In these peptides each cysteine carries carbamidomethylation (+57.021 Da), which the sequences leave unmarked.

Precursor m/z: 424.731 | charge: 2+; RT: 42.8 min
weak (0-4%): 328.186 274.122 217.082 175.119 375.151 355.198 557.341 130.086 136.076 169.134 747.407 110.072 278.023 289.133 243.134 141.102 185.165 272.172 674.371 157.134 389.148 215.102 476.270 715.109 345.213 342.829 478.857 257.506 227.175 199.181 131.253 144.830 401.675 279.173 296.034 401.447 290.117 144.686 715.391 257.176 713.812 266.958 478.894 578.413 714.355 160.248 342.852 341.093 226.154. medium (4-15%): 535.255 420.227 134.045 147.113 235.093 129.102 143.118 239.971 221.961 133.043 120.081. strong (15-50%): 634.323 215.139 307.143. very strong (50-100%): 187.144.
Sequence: TLVDLCK
Probability correct: 99%
Mods: only the fixed ones; Elemental formula: C36H65N9O12S; Share of listed intensity explained: 67%; Bonds covered: 6 of 6; From protein: Small ribosomal subunit protein mS29 (A0A0F7SUV8); Protein's organism: Phaffia rhodozyma; Neutral mass: 847.447 Da; Order taken from the database: none
Annotation: 129.102 (y_1-H2O), 130.086 (y_1-NH3), 133.043 (imm(C(cam))), 147.113 (y_1), 187.144 (a_2), 215.102 (internal VD), 215.139 (b_2), 274.122 (internal LC), 289.133 (y_2-H2O), 290.117 (y_2-NH3), 307.143 (y_2), 328.186 (internal LVD), 389.148 (internal DLC), 420.227 (y_3), 535.255 (y_4), 634.323 (y_5), 747.407 (y_6)

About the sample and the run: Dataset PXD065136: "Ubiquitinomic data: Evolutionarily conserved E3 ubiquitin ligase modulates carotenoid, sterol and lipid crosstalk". Sample source (organism): Phaffia rhodozyma. Sample conditions: strain: CBS 6938; genotype: wild type; material: cells; time: 12 h culture; extract: K-ε-GG ubiquitin remnant peptide enrichment. enzyme=trypsin. Peptides were fragmented with HCD and the spectra were recorded on Q Exactive HF-X.